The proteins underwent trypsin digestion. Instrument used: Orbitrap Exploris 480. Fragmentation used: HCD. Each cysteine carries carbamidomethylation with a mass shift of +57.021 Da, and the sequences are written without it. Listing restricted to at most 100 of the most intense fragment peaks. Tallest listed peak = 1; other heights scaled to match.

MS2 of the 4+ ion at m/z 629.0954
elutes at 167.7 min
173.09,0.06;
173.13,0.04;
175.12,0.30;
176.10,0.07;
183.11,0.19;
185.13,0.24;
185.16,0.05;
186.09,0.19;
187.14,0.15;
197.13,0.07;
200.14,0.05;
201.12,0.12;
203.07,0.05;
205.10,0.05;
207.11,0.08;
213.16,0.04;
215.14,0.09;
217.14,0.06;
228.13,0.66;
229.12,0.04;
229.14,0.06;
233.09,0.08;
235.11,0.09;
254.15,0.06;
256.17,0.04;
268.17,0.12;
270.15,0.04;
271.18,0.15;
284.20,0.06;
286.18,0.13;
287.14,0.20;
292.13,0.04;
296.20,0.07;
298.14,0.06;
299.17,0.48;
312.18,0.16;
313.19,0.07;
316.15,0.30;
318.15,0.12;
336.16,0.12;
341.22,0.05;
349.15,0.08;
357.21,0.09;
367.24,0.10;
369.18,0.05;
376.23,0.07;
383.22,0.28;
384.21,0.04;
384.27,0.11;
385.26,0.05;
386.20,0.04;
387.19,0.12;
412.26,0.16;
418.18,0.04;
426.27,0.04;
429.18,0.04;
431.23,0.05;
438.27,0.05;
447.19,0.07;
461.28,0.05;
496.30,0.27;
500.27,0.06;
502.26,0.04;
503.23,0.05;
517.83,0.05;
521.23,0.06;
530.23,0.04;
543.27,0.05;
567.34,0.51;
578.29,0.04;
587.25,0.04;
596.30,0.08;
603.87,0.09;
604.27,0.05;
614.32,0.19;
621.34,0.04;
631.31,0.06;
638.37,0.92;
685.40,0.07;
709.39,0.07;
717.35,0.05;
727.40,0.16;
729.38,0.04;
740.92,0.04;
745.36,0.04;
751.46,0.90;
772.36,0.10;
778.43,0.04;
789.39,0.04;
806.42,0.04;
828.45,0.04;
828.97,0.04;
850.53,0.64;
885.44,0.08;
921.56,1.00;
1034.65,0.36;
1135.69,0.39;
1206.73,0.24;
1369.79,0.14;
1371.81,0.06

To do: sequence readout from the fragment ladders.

Neutral mass 2512.352 Da (precursor m/z 629.0954, 4+).

y series, reading in from the C-terminus, initial value water plus a proton (19.018):
y1 175.12: +156.10 = R
y2 312.18: +137.06 = H
y3 383.22: +71.04 = A
y4 496.30: +113.08 = L/I
y5 567.34: +71.04 = A
y6 638.37: +71.03 = A
y7 751.46: +113.09 = L/I
y8 850.53: +99.07 = V
y9 921.56: +71.03 = A
y10 1034.65: +113.09 = L/I
y11 1135.69: +101.04 = T
y12 1206.73: +71.04 = A
y13 1369.79: +163.06 = Y
From the last y ion up to MH+: 1143.57 = a stretch that the mass alone does not identify

The b series is read from the N-terminus and starts from a proton (1.007):
b? 228.13: +227.12 = a gap (could be A + R, or L/I + N, or Q + V, in either order)
b? 299.17: +71.04 = A
b? 412.26: +113.09 = L/I
b? 614.32: +202.06 = a gap (could be A + M, or D + S, in either order)
b? 727.40: +113.08 = L/I

Between the cleavages of b 727.40 and y 1369.79, by the precursor mass: 417.18 = a stretch that the mass alone does not identify

Together the steps give [227.12 Da]AL[202.06 Da]L[417.18 Da]YATLAVLAALAHR, with each open stretch written as its mass. Each L may be isoleucine.

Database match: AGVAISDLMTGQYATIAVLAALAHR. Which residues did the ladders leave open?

227.12: AGV, 227.127 by calculation
202.06: SD, 202.059 by calculation
417.18: MTGQ, 417.168 by calculation
Total: 2512.347 Da calculated, 2512.352 Da from the precursor.

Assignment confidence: high, 99%
Peak annotations: 175.12 y1 | 312.18 y2 | 383.22 y3 | 496.30 y4 | 567.34 y5 | 638.37 y6 | 751.46 y7 | 376.23 y7++ | 850.53 y8 | 921.56 y9 | 461.28 y9++ | 1034.65 y10 | 517.83 y10++ | 1135.69 y11 | 1206.73 y12 | 603.87 y12++ | 1369.79 y13 | 685.40 y13++ | 228.13 b3 | 299.17 b4 | 412.26 b5 | 614.32 b7 | 727.40 b8 | 621.34 y6-NH3 | 740.92 y14-NH3++ | 596.30 b7-H2O | 709.39 b8-H2O | 200.14 a3 | 271.18 a4 | 173.09 int(AT) | 173.13 int(IS-CO) | 183.11 int(IS-H2O) | 185.13 int(AI) | 185.16 int(VL-CO) | 186.09 int(GQ) | 187.14 int(TI-CO) | 197.13 int(TI-H2O) | 201.12 int(IS) | 203.07 int(SD) | 205.10 int(MT-CO) | 207.11 int(YA-CO) | 213.16 int(VL) | 215.14 int(TI) | 233.09 int(MT) | 235.11 int(YA) | 256.17 int(LAA) | 268.17 int(ATI-H2O) | 284.20 int(VAI) | 286.18 int(ATI) | 287.14 int(TGQ) | 292.13 int(QY) | 298.14 int(ISD-H2O) | 316.15 int(ISD) | 318.15 int(YAT-H2O) | 336.16 int(YAT) | 341.22 int(GVAI) | 349.15 int(GQY) | 357.21 int(ATIA) | 387.19 int(AISD) | 418.18 int(MTGQ)